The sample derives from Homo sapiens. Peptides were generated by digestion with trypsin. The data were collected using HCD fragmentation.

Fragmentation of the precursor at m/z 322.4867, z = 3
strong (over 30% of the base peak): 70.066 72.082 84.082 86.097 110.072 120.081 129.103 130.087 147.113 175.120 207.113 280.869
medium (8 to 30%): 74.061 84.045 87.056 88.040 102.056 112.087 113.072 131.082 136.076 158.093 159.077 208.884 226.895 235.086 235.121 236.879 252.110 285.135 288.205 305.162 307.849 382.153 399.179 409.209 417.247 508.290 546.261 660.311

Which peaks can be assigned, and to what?
y1 +K: 147.113
y1^2+: 74.061
y3 +FD: 409.209
y5 +NH: 660.311
b2 +AS: 159.077
y1-H2O: 129.103
y1-NH3: 130.087
a2: 131.082
int FNH: 399.179
imm(K-NH3): 84.082
imm(N): 87.056
imm(D): 88.040
imm(H): 110.072
imm(F): 120.081

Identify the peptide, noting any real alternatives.
- ASFNHFDK [99%]

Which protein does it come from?
Alpha-actinin-4 (ACTN4, O43707), residues 772 to 779.